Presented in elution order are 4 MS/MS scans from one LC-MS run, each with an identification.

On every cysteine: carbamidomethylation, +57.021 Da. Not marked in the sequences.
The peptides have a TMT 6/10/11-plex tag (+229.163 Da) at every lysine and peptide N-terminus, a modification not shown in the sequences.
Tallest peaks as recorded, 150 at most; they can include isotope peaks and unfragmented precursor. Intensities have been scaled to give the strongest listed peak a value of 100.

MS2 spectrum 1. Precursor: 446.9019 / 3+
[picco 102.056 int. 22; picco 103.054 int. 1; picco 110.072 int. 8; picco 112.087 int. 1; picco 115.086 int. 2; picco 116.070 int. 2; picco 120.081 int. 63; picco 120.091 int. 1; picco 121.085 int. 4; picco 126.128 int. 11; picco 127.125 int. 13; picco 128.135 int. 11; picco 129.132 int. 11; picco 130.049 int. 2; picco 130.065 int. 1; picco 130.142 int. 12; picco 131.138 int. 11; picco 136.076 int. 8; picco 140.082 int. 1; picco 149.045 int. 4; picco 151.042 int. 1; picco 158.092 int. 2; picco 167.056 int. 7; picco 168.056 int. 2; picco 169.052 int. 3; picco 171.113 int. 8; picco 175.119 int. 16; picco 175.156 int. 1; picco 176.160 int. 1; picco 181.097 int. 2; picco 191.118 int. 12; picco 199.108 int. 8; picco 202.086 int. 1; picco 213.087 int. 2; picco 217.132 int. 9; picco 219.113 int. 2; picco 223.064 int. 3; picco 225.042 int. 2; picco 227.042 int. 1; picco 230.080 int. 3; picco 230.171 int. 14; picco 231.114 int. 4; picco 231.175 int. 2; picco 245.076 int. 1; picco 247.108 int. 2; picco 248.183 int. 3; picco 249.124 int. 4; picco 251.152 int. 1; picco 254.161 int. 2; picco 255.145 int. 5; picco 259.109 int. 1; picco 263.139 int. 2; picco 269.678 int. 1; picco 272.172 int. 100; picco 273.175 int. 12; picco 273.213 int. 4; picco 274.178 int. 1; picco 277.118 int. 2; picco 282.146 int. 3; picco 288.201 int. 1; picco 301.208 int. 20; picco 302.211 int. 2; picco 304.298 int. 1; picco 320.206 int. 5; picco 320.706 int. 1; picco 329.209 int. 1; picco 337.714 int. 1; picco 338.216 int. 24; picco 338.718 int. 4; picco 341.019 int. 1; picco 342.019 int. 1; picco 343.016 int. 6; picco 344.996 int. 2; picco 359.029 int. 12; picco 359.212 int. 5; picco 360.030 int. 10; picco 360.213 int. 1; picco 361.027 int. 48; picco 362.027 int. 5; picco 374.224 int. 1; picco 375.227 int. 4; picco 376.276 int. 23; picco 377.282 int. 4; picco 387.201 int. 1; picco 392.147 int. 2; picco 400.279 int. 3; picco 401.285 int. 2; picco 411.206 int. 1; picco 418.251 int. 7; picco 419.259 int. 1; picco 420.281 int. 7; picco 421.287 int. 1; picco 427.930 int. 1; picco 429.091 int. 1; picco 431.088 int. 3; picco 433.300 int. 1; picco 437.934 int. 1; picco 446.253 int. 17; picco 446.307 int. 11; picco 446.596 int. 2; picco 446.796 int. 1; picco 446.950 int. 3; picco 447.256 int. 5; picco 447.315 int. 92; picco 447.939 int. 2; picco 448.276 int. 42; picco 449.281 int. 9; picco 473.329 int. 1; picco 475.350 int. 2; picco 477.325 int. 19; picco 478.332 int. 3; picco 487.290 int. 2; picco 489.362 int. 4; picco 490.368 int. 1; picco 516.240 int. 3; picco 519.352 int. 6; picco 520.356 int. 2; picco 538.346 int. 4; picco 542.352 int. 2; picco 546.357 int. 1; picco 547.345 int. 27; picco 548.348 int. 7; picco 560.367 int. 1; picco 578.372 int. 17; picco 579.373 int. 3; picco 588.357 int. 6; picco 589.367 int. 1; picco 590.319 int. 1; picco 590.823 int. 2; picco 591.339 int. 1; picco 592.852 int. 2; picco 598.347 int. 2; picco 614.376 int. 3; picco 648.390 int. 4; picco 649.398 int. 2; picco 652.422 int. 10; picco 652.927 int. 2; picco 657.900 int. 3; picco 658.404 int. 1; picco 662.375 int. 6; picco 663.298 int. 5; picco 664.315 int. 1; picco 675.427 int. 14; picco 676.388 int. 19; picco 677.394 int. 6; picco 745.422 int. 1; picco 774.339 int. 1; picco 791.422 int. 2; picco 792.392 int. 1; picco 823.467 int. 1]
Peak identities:
| m/z | ion |
|---|---|
| 272.172 | y_2 |
| 120.081 | imm. F |
| 547.345 | b_3 |
| 102.056 | imm. E |
| 301.208 | b_1 |
| 676.388 | b_4 |
| 175.119 | y_1 |
| 230.171 | whole tag |
| 127.125 | tag reporter |
| 273.175 | y_2 iso1 |
| 130.142 | tag reporter |
| 129.132 | tag reporter |
| 131.138 | tag reporter |
| 128.135 | tag reporter |
| 126.128 | tag reporter |
| 420.281 | a_2 |
| 548.348 | b_3 iso1 |
| 677.394 | b_4 iso1 |
| 519.352 | a_3 |
| 255.145 | y_2-NH3 |
| 121.085 | imm. F iso1 |
| 273.213 | a_1 |
| 249.124 | internal-EF-CO |
| 648.390 | a_4 |
| 516.240 | y_4 |
| 158.092 | y_1-NH3 |
| 649.398 | a_4 iso1 |
| 254.161 | y_2-H2O |
| 277.118 | internal-EF |
| 520.356 | a_3 iso1 |
| 302.211 | b_1 iso1 |
| 231.175 | whole tag iso1 |
| 213.087 | internal-DP |
| 392.147 | internal-FED |
| 387.201 | y_3 |
| 112.087 | imm. R-NH3 |
| 274.178 | y_2 iso2 |
| 245.076 | internal-ED |
| 421.287 | a_2 iso1 |
| 774.339 | y_6-H2O |
| 259.109 | internal-EF-H2O |
Leading candidate: AFVEFEDPR [confident, 99%]
Molecular formula: C59[13C]4H92N13[15N]O18 | Bond coverage: 7 of 8 | Stretches of unproven order: F2-V3

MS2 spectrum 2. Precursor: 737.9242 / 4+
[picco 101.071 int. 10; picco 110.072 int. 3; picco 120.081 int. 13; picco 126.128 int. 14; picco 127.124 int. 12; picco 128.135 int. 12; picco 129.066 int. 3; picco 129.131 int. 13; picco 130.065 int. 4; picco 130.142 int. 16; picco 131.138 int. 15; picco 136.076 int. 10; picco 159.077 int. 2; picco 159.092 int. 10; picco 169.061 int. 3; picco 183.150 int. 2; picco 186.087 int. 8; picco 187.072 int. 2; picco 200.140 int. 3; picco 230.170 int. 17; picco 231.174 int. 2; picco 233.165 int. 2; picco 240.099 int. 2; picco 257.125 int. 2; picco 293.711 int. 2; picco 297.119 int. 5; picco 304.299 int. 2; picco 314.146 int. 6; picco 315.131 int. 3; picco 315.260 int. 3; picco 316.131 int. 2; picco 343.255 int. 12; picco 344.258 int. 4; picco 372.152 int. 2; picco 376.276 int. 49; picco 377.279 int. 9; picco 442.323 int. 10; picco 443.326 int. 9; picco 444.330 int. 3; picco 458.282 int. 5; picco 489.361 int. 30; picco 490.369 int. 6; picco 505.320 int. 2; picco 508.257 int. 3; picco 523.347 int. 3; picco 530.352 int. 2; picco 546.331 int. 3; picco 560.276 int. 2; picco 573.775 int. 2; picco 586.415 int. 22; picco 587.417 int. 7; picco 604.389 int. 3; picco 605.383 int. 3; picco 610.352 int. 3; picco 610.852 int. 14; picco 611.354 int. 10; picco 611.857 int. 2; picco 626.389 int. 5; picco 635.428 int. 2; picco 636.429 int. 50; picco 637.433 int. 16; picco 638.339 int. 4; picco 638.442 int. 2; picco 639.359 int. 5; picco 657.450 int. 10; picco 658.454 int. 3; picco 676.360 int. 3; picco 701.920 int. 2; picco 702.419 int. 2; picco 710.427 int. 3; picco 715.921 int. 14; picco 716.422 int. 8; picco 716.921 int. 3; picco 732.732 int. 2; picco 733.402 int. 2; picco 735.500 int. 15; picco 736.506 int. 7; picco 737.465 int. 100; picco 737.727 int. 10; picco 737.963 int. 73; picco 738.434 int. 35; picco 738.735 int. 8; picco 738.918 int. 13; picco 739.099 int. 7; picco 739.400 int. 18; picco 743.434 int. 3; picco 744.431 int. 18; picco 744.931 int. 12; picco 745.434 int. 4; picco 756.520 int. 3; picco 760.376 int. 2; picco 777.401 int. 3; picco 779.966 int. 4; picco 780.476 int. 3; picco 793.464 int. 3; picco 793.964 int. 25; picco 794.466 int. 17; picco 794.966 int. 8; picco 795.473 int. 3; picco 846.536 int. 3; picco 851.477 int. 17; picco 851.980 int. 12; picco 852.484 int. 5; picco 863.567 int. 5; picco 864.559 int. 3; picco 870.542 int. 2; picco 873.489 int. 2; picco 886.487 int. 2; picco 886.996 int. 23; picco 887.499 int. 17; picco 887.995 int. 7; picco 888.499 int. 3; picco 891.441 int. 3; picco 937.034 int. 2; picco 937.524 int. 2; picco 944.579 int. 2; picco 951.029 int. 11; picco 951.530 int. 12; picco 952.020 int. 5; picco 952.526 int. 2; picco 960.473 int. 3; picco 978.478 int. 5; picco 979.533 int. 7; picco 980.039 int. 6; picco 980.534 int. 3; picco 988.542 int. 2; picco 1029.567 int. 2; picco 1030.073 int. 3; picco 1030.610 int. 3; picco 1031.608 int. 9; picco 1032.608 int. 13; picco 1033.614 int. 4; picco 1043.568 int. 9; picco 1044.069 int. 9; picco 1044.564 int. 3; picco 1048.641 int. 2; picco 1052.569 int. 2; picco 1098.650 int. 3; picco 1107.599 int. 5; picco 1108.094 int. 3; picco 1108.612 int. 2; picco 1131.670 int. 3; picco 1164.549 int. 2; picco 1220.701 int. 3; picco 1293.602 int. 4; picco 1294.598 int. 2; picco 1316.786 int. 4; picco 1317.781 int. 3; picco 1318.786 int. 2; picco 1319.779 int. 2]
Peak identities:
| m/z | ion |
|---|---|
| 636.429 | y_3 |
| 376.276 | y_1 |
| 489.361 | y_2 |
| 793.964 | b_10²⁺ |
| 886.996 | b_12²⁺ |
| 744.431 | b_9²⁺ |
| 851.477 | b_11²⁺ |
| 887.499 | b_12²⁺ iso1 |
| 230.170 | whole tag |
| 794.466 | b_10²⁺ iso1 |
| 637.433 | y_3 iso1 |
| 130.142 | tag reporter |
| 735.500 | y_4 |
| 131.138 | tag reporter |
| 610.852 | b_6²⁺ |
| 715.921 | b_8²⁺ |
| 126.128 | tag reporter |
| 120.081 | imm. F |
| 129.131 | tag reporter |
| 128.135 | tag reporter |
| 851.980 | b_11²⁺ iso1 |
| 951.530 | b_13²⁺ iso1 |
| 127.124 | tag reporter |
| 343.255 | b_1 |
| 744.931 | b_9²⁺ iso1 |
| 951.029 | b_13²⁺ |
| 101.071 | imm. Q |
| 611.354 | b_6²⁺ iso1 |
| 377.279 | y_1 iso1 |
| 1043.568 | b_15²⁺ |
| 1044.069 | b_15²⁺ iso1 |
| 1031.608 | y_7-NH3 |
| 186.087 | internal-QG |
| 716.422 | b_8²⁺ iso1 |
| 794.966 | b_10²⁺ iso2 |
| 887.995 | b_12²⁺ iso2 |
| 979.533 | b_14²⁺ |
| 736.506 | y_4 iso1 |
| 490.369 | y_2 iso1 |
| 980.039 | b_14²⁺ iso1 |
| 314.146 | internal-QGQ |
| 863.567 | y_5 |
| 458.282 | b_2 |
| 1107.599 | b_16²⁺ |
| 852.484 | b_11²⁺ iso2 |
| 745.434 | b_9²⁺ iso2 |
| 344.258 | b_1 iso1 |
| 1044.564 | b_15²⁺ iso2 |
| 315.260 | a_1 |
| 1108.094 | b_16²⁺ iso1 |
| 716.921 | b_8²⁺ iso2 |
| 315.131 | internal-N[Deamidated]AQ |
| 546.331 | b_5²⁺ |
| 846.536 | y_5-NH3 |
| 980.534 | b_14²⁺ iso2 |
| 888.499 | b_12²⁺ iso3 |
| 795.473 | b_10²⁺ iso3 |
| 1220.701 | b_6 |
| 638.442 | y_3 iso2 |
| 231.174 | whole tag iso1 |
| 611.857 | b_6²⁺ iso2 |
| 187.072 | internal-N[Deamidated]A |
| 1048.641 | y_7 |
| 159.077 | internal-N[Deamidated]A-CO |
| 372.152 | internal-N[Deamidated]AQG |
| 257.125 | internal-QQ |
Leading candidate: IDFEKEPLGVN[Deamidated]AQGQQVFLK [confident, 98%]
Molecular formula: C127[13C]12H221N28[15N]3O38 | Bond coverage: 16 of 19 | Protein: Cytoplasmic aconitate hydratase (Aco1, Q63270) | Position in protein: 568-587 | Stretches of unproven order: F3-K5, P7-L8

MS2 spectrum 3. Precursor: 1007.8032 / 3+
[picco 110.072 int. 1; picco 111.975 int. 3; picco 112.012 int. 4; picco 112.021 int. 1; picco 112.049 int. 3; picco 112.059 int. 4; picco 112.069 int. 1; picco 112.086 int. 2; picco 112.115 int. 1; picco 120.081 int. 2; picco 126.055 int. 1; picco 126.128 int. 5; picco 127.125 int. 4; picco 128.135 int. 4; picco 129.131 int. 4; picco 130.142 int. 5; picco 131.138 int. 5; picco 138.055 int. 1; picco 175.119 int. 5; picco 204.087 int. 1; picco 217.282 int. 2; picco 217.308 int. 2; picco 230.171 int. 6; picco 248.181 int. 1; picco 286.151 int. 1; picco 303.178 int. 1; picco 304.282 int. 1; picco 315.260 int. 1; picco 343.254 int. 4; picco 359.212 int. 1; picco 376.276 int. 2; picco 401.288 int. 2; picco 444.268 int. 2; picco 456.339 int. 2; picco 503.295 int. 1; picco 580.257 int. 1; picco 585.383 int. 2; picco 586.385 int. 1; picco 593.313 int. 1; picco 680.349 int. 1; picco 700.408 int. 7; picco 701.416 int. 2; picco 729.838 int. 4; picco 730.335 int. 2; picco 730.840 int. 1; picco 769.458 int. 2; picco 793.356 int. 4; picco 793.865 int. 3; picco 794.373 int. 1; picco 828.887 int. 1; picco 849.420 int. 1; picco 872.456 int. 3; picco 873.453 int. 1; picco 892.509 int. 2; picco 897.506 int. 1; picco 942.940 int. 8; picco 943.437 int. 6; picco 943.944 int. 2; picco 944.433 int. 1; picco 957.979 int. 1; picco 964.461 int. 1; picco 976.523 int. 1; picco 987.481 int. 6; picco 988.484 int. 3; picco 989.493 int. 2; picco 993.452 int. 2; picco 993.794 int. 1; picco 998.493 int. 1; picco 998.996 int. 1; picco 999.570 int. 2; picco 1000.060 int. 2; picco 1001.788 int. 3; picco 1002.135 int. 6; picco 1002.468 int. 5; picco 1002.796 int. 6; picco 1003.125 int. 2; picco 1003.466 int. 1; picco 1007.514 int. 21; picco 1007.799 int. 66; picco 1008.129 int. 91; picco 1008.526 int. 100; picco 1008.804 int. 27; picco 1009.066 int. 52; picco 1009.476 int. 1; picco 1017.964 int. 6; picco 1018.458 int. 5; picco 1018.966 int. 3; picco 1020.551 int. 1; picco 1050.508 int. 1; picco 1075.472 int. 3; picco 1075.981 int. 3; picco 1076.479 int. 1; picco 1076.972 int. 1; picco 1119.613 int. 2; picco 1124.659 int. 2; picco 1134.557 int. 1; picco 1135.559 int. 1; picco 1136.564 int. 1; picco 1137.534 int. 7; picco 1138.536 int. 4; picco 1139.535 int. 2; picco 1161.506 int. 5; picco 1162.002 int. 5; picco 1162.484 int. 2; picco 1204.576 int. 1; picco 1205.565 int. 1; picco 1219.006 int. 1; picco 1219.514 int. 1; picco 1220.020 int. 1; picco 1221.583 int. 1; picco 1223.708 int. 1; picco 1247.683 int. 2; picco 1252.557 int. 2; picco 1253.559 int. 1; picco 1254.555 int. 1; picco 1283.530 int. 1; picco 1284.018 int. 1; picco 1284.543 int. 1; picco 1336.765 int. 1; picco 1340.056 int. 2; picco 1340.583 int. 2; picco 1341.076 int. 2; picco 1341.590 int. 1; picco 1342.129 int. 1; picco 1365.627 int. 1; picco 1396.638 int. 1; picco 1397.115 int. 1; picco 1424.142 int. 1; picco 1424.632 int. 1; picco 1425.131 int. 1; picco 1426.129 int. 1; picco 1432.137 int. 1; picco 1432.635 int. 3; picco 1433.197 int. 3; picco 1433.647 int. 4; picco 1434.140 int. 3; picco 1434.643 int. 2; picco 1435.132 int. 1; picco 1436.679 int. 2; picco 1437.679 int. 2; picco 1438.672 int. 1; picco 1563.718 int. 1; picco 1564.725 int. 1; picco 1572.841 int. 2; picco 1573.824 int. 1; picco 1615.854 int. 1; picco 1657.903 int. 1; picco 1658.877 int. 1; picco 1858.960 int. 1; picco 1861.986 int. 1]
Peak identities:
| m/z | ion |
|---|---|
| 1008.129 | parent³⁺ iso1 |
| 1007.799 | parent³⁺ |
| 1137.534 | y_10 |
| 700.408 | b_4 |
| 230.171 | whole tag |
| 1002.135 | parent-NH3³⁺ |
| 1017.964 | y_18²⁺ |
| 1002.796 | parent-NH3³⁺ iso2 |
| 987.481 | b_7 |
| 175.119 | y_1 |
| 1018.458 | y_18²⁺ iso1 |
| 1002.468 | parent-NH3³⁺ iso1 |
| 1162.002 | y_21²⁺ iso1 |
| 131.138 | tag reporter |
| 1161.506 | y_21²⁺ |
| 130.142 | tag reporter |
| 126.128 | tag reporter |
| 128.135 | tag reporter |
| 127.125 | tag reporter |
| 343.254 | b_1 |
| 129.131 | tag reporter |
| 1138.536 | y_10 iso1 |
| 872.456 | b_6 |
| 1075.472 | y_19²⁺ |
| 988.484 | b_7 iso1 |
| 1018.966 | y_18²⁺ iso2 |
| 1001.788 | parent-H2O³⁺ |
| 1075.981 | y_19²⁺ iso1 |
| 701.416 | b_4 iso1 |
| 585.383 | b_3 |
| 1436.679 | y_13 |
| 1139.535 | y_10 iso2 |
| 456.339 | b_2 |
| 1003.125 | parent-NH3³⁺ iso3 |
| 989.493 | b_7 iso2 |
| 1340.056 | y_24²⁺ |
| 120.081 | imm. F |
| 1437.679 | y_13 iso1 |
| 112.086 | imm. R-NH3 |
| 1252.557 | y_11 |
| 1219.514 | y_22²⁺ iso1 |
| 1076.479 | y_19²⁺ iso2 |
| 303.178 | y_2 |
| 873.453 | b_6 iso1 |
| 315.260 | a_1 |
| 1254.555 | y_11 iso2 |
| 1135.559 | b_8 iso1 |
| 1283.530 | y_23²⁺ |
| 1253.559 | y_11 iso1 |
| 503.295 | y_4 |
| 286.151 | y_2-NH3 |
| 1438.672 | y_13 iso2 |
| 1221.583 | b_9 |
| 1134.557 | b_8 |
| 586.385 | b_3 iso1 |
| 1365.627 | y_12 |
| 849.420 | y_7 |
| 1136.564 | b_8 iso2 |
| 1219.006 | y_22²⁺ |
| 1220.020 | y_22²⁺ iso2 |
| 1050.508 | y_9 |
| 1076.972 | y_19²⁺ iso3 |
Leading candidate: LLEDGDDFSLNDALDSSNSMQTVQR plus a sodium ion in place of a proton (+21.982 Da), site not determined [probable, 90%]
Protein: Keratin, type I cytoskeletal 18 (Krt18, Q5BJY9) | Position in protein: 376-400

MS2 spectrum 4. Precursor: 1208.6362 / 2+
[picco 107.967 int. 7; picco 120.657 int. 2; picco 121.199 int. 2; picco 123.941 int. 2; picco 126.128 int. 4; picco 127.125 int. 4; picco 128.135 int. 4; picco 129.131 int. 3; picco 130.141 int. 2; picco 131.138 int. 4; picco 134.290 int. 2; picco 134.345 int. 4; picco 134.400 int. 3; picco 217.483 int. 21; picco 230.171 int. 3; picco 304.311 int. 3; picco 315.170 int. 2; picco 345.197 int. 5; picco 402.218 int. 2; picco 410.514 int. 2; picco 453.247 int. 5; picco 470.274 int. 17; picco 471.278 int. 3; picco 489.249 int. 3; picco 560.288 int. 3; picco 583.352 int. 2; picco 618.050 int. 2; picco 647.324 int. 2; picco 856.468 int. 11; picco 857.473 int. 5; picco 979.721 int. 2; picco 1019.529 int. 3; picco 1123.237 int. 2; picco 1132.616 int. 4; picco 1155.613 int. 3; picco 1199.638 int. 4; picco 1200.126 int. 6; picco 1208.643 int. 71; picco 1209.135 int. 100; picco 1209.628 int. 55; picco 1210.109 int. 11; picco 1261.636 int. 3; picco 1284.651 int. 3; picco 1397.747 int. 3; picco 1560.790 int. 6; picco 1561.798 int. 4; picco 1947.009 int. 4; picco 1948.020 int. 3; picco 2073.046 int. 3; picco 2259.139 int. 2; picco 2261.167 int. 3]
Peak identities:
| m/z | ion |
|---|---|
| 470.274 | y_4 |
| 856.468 | y_7 |
| 1560.790 | b_14 |
| 1200.126 | parent-NH3²⁺ |
| 345.197 | b_1 |
| 857.473 | y_7 iso1 |
| 453.247 | y_4-NH3 |
| 1561.798 | b_14 iso1 |
| 126.128 | tag reporter |
| 131.138 | tag reporter |
| 1132.616 | b_10 |
| 1947.009 | b_17 |
| 128.135 | tag reporter |
| 127.125 | tag reporter |
| 1199.638 | parent-H2O²⁺ |
| 129.131 | tag reporter |
| 560.288 | b_4 |
| 1261.636 | b_11 |
| 230.171 | whole tag |
| 1155.613 | y_10 |
| 1284.651 | y_11 |
| 1019.529 | b_9 |
| 489.249 | b_3 |
| 1948.020 | b_17 iso1 |
| 1397.747 | y_12 |
| 471.278 | y_4 iso1 |
| 402.218 | b_2 |
| 647.324 | b_5 |
| 583.352 | y_5 |
| 130.141 | tag reporter |
Leading candidate: DGSASGTTLLEALDCILPPTR [confident, 99%]
Molecular formula: C100[13C]4H175N26[15N]O36S | Bond coverage: 11 of 20 | Stretches of unproven order: G6-L9, A12-D14, C15-I16, P18-R21

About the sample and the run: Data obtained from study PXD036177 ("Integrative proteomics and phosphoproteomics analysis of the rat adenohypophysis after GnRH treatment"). Biological source: Rattus norvegicus. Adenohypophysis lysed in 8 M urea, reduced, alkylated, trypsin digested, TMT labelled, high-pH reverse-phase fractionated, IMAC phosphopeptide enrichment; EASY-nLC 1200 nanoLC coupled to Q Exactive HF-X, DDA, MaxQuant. The sample: material: adenohypophysis; multiplexed conditions: negative control and GnRH (gonadorelin) treated. The proteins underwent trypsin digestion. Precursors were fragmented using HCD.